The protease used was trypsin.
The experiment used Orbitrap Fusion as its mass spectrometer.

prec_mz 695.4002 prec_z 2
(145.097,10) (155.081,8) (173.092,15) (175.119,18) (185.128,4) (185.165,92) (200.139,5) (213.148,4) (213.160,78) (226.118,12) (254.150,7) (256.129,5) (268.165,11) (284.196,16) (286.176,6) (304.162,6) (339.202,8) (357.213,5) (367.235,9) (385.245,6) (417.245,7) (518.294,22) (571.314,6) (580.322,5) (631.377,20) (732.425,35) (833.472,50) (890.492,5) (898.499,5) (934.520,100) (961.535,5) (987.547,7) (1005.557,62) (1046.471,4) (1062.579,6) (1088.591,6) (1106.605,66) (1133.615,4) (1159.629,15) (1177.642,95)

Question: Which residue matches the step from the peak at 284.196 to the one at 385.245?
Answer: The step is 101.049; threonine (T) has residue mass 101.048 and matches it.

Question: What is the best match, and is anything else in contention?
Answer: VLATATTTLTLER 99%

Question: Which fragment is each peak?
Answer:
mz,ion
145.10,int. AT-CO
155.08,int. AT-H2O
173.09,int. AT
175.12,y1
185.13,int. LA
185.17,a2
213.16,b2
268.17,int. LAT-H2O
284.20,b3
286.18,int. LAT
304.16,y2
357.21,int. LATA
367.24,b4-H2O
385.25,b4
417.25,y3
518.29,y4
580.32,y11-H2O++
631.38,y5
732.43,y6
833.47,y7
934.52,y8
987.55,y9-H2O
1005.56,y9
1088.59,y10-H2O
1106.61,y10
1159.63,y11-H2O
1177.64,y11